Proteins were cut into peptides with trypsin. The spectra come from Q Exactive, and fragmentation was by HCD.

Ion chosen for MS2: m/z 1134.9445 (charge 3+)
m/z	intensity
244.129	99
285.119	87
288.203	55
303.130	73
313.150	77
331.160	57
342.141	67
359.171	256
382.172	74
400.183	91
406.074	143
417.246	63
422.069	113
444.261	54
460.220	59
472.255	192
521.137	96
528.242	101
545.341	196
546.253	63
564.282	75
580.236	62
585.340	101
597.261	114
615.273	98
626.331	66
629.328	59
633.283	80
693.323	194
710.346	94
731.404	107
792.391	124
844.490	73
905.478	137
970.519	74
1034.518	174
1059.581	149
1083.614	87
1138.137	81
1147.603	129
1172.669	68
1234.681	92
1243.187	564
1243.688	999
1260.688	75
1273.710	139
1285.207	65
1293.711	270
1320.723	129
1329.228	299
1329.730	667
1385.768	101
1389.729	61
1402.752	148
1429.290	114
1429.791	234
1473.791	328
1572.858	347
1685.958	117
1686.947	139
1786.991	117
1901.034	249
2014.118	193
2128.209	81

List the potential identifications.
{"SVGSSQSIATPNFIINTIVAETLSQIADRLEK": "almost certain"}

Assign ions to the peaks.
- y22 2+ iso1, 1243.688
- y24 2+ iso1, 1329.730
- y22 2+, 1243.187
- y14, 1572.858
- y13, 1473.791
- y24 2+, 1329.228
- y23 2+, 1293.711
- internal PNF, 359.171
- y17, 1901.034
- y26 2+ iso1, 1429.791
- y4, 545.341
- y18, 2014.118
- internal PNFI, 472.255
- y9, 1059.581
- y12, 1402.752
- y11, 1273.710
- y24-NH3 2+, 1320.723
- y16, 1786.991
- y26 2+, 1429.290
- y6, 731.404
- y25 2+, 1385.768
- internal PNFII, 585.340
- b6-H2O, 528.242
- b3, 244.129
- b7-H2O, 615.273
- y22-NH3 2+, 1234.681
- b5-H2O, 400.183
- internal SSQ-H2O, 285.119
- b7, 633.283
- b4-H2O, 313.150
- internal SSQ, 303.130
- y7, 844.490
- y10, 1172.669
- y23-NH3 2+, 1285.207
- b6, 546.253
- internal TPNF, 460.220
- b4, 331.160
Likely also present: C(+57.02)DM(+15.99)VDDEELLELVEM(+15.99)EIR (2+, m/z 1135.50): y2 288.203, y3 417.246, y4 564.282, y5 693.323, y6 792.391, y7 905.478, y8 1034.518, y9 1147.603, y10 1260.688, y11 1389.729